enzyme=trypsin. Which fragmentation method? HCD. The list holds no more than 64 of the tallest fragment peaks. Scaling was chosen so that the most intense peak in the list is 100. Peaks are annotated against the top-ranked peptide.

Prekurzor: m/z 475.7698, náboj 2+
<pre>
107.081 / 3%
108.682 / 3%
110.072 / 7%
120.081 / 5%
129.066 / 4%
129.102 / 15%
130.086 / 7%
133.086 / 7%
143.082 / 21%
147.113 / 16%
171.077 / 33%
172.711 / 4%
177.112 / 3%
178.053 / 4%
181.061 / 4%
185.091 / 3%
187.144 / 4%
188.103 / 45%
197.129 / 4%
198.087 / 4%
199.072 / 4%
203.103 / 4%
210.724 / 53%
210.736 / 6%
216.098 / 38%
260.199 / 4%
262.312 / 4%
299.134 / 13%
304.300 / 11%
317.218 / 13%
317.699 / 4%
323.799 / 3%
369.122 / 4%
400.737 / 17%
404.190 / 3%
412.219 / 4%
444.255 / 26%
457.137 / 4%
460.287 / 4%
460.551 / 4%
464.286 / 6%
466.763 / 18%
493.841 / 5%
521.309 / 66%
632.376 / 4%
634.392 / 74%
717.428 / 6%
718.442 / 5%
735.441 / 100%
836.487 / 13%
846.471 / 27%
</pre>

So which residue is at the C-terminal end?
Lysine, i.e. K.

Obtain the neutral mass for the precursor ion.
949.525 Da, calculated as (m/z − 1.00728) × 2.

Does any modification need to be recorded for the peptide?
No, none to report.

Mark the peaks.
y1 (147.11), y2 (260.20), y3 (317.22), y4 (464.29), y5 (521.31), y6 (634.39), y6++ (317.70), y7 (735.44), y8 (836.49), b2 (216.10), y1-H2O (129.10), y1-NH3 (130.09), y7-H2O (717.43), b2-H2O (198.09), b2-NH3 (199.07), b3-H2O (299.13), b4-H2O (412.22), a2 (188.10), prec-H2O++ (466.76), int TT-H2O (185.09), int TT (203.10), immonium F (120.08)

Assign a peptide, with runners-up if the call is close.
#1 NTTLGFGLK (prob. 99%)

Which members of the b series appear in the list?
b2.

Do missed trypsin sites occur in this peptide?
None present.

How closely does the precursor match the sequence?
The expected m/z is 475.7689, making the error +1.9 ppm.